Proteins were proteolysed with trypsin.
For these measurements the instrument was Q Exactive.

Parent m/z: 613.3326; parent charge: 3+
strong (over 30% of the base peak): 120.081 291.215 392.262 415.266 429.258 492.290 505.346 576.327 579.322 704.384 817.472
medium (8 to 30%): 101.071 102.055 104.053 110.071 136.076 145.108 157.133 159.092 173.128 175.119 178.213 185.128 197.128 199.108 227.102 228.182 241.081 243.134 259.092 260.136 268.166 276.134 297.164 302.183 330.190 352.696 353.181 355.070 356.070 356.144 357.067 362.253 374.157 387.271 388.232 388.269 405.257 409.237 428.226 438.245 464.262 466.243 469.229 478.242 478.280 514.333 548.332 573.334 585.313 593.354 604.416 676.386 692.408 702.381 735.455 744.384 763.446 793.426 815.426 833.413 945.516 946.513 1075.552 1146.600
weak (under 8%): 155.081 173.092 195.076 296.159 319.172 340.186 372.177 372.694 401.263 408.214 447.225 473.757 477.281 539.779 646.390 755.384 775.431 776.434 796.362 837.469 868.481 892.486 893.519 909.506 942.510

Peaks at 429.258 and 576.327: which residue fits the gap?
Difference 147.069, in line with phenylalanine (F) (residue mass 147.068).

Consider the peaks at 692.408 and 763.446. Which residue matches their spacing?
Delta = 71.038; match: alanine (A) (residue mass 71.037).

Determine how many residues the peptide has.
Number of residues: 14.

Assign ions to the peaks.
y1 (291.215); y2 (405.257); y3 (492.290); y4 (579.322); y5 (692.408); y6 (763.446); y7 (892.486); b2 (330.190); b3 (429.258); b4 (576.327); b5 (704.384); b6 (817.472); b7 (946.513); b8 (1075.552); b9 (1146.600); y2-NH3 (388.232); a3 (401.263); a4 (548.332); a5 (676.386); internal-LEE (372.177); imm(Q) (101.071); imm(E) (102.055); imm(F) (120.081); cleaved tag (145.108)

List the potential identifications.
1. [+144.1021]-NAVFQLEEALSSNK[+144.1021]: very strong

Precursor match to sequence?
theoretical_mz=613.3348; error=-3.6 ppm.

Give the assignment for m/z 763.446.
Identity of m/z 763.446: y6 - the last 6 residues (ALSSNK), charge 1+.